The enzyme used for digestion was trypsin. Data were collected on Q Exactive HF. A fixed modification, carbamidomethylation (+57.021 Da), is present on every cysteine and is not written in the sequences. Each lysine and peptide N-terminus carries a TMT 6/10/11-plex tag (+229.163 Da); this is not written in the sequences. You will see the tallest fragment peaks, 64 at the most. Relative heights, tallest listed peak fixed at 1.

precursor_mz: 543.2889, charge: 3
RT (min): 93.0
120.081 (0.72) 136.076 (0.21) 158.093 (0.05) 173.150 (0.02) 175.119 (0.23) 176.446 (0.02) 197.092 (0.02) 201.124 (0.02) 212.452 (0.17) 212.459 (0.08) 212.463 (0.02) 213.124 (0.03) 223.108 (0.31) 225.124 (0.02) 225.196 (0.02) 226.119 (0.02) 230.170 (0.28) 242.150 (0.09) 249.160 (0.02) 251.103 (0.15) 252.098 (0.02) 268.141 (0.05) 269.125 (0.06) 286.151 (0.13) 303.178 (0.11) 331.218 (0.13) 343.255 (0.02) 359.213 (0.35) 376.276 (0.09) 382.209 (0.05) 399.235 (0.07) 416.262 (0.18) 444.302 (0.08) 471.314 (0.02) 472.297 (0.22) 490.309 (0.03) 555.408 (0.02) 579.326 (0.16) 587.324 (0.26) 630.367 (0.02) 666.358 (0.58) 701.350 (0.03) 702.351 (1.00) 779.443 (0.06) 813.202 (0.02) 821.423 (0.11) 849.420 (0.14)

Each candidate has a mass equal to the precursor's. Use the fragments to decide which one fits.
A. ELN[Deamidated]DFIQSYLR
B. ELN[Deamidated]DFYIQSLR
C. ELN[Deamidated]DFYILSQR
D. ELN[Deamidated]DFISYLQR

Candidate D: ELN[Deamidated]DFISYLQR.

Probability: 0.99
Labelled peaks:
120.081  imm F
136.076  imm Y
158.093  y1-NH3
175.119  y1
201.124  internal IS
223.108  internal SY-CO
230.170  whole tag
242.150  internal LQ
251.103  internal SY
286.151  y2-NH3
303.178  y2
331.218  a1
359.213  b1
399.235  y3-NH3
416.262  y3
444.302  a2
472.297  b2
579.326  y4
587.324  b3
666.358  y5
702.351  b4
779.443  y6
821.423  a5
849.420  b5